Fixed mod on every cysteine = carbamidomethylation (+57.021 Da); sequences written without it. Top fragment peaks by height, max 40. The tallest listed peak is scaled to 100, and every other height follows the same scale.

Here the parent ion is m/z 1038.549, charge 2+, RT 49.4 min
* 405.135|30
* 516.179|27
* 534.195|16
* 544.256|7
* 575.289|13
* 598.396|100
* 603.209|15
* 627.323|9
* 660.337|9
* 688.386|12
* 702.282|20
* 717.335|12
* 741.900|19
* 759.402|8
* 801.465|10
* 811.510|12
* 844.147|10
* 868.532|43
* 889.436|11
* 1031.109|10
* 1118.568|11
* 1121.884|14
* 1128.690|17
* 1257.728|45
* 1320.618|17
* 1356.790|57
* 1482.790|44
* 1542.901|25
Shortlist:
* [Acetyl]-M[Oxidation]NTESVVEFLGNVPLLQK (90%)
Modifications: acetylation on the N-terminus and oxidation on M1
Formula: C92H150N22O30S
Monoisotopic mass: 2075.0609 Da
Share of listed intensity explained: 61%
Bond coverage: 7 of 17
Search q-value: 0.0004
Observed mass: 2075.083 Da
Residues the ladder does not order: M1-E4, S5-V6, F9-L10, N12-V13, P14-K18
Identified fragments:
mz,ion
598.40,y(5)
1356.79,y(12)
1257.73,y(11)
868.53,y(8)
516.18,b(4)-H2O
1542.90,y(14)
702.28,b(6)-H2O
1128.69,y(10)
534.20,b(4)
603.21,b(5)-H2O
811.51,y(7)

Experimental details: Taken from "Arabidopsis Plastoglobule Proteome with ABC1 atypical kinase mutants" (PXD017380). Sample species: Arabidopsis thaliana. The study asks how loss of ABC1 atypical kinases changes the protein composition of chloroplast plastoglobules and thylakoids in Arabidopsis. Wild type and null mutants abc1k1, abc1k3 and abc1k6 were grown on soil, and plastoglobule and thylakoid proteins were separated on two gels (biological replicates). Each lane was cut into gel slices and analysed by label-free LC-MS/MS. Experimental condition: strain: Col-0; time: 2.5 weeks growth; medium: soil, 16 hour photoperiod. Proteins were proteolysed with trypsin. Acquisition was done on Q Exactive.